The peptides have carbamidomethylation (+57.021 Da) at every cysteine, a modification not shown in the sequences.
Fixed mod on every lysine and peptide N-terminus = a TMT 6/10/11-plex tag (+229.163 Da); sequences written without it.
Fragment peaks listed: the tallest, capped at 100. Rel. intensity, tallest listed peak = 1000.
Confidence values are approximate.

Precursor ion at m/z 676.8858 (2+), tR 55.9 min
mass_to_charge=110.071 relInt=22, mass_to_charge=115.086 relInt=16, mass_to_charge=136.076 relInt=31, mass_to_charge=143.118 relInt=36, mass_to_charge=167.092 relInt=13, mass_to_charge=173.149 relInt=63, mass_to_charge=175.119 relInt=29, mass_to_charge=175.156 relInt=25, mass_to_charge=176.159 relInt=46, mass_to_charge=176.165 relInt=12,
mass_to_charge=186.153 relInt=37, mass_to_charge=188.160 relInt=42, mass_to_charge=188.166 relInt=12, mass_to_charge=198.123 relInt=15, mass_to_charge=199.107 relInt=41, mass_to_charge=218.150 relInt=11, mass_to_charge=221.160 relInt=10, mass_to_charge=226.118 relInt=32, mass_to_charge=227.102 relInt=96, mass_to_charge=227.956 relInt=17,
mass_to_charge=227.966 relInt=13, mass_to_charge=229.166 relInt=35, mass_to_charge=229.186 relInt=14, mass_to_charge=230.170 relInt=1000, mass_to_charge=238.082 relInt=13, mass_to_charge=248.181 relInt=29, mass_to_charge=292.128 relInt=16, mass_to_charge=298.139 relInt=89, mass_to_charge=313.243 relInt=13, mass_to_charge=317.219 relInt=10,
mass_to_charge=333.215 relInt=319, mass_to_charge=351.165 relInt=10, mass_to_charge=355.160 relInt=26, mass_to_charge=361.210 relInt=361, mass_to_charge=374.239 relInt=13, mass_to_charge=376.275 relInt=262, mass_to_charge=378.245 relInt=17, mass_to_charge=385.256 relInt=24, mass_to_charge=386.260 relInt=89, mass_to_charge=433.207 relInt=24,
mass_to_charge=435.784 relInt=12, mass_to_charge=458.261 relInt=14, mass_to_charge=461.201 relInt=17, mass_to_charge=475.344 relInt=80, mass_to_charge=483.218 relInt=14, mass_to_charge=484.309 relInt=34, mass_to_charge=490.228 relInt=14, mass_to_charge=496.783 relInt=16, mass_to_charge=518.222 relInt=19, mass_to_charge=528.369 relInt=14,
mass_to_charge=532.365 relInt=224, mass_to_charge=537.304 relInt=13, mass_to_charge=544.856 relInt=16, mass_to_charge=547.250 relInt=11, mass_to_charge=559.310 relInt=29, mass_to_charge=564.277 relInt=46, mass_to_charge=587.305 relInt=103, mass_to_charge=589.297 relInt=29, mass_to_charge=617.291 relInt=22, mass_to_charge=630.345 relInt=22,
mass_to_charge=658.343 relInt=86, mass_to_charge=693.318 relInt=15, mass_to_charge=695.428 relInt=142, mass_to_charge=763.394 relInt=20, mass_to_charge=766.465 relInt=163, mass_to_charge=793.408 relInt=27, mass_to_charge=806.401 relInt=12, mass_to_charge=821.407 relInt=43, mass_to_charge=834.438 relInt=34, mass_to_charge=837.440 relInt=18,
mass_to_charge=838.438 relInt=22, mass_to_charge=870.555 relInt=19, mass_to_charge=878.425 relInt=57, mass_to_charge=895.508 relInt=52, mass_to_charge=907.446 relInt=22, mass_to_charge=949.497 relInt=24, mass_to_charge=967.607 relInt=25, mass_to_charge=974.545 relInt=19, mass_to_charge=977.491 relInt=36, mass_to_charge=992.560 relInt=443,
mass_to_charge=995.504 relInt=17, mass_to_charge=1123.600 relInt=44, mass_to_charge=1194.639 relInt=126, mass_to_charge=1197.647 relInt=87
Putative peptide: MPEAYGVK 0.99
PTMs: only the fixed ones
Formula: C56[13C]8H103N11[15N]2O16S
Intensity explained: 73%
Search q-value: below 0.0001
Protein's organism: Drosophila melanogaster
Residues the ladder does not order: none
Peak annotations: 136.076 [imm Y], 199.107 [internal PE-28], 227.102 [internal PE], 230.170 [cleaved tag], 292.128 [internal AYG], 298.139 [internal PEA], 333.215 [a_1], 361.210 [b_1], 376.275 [y_1], 458.261 [b_2], 461.201 [internal PEAY], 475.344 [y_2], 496.783 [y_7^2], 518.222 [internal PEAYG], 532.365 [y_3], 559.310 [a_3], 587.305 [b_3], 617.291 [internal PEAYGV], 630.345 [a_4], 658.343 [b_4], 695.428 [y_4], 766.465 [y_5], 793.408 [a_5], 821.407 [b_5], 878.425 [b_6], 895.508 [y_6], 949.497 [a_7], 974.545 [y_7-18], 977.491 [b_7], 992.560 [y_7]

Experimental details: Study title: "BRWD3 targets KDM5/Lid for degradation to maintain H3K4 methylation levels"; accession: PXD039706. organism=Drosophila melanogaster. The sample: material: embryos; time: 18-24 h after egg laying; extract: anti-HA immunoprecipitation; mixed conditions: BRWD3-HA IP and Oregon-R control IP, 3 replicates each. Protease: trypsin. The instrument in this experiment was Orbitrap Fusion; ions were fragmented by HCD.